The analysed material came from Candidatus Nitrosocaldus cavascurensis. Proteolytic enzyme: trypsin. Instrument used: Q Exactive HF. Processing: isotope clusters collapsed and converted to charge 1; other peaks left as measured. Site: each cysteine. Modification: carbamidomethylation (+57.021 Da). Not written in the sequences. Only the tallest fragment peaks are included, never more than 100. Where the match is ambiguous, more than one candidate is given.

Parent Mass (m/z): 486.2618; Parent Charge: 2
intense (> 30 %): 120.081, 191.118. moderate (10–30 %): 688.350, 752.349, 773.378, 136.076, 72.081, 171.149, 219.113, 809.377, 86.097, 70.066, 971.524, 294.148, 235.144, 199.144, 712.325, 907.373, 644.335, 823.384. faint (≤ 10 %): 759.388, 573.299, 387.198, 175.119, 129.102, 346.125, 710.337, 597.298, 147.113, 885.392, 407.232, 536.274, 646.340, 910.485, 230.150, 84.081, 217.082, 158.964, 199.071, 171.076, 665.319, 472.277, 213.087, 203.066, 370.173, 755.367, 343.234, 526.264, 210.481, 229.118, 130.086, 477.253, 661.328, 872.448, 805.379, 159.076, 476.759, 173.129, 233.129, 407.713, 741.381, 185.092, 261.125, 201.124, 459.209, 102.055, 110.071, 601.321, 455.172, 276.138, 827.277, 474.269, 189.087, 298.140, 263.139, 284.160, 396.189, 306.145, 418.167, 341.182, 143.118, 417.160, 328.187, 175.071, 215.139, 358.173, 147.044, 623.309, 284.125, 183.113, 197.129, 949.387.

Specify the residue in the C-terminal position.
Arginine [R].

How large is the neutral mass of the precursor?
The m/z less the proton mass (1.00728), all multiplied by 2, is 970.509 Da.

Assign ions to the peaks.
y1 175.119; y3 387.198; y5 573.299; y6 644.335; y7 773.378; y8 872.448; b2 199.144; b3 328.187; y3-NH3 370.173; y7-H2O 755.367; a2 171.149; p-H2O^2 477.253; internal SVP 284.160; imm(P) 70.066; imm(V) 72.081; imm(E) 102.055

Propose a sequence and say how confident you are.
VVEASVPDR (0.99)

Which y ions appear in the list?
y1, y3, y5, y6, y7 and y8.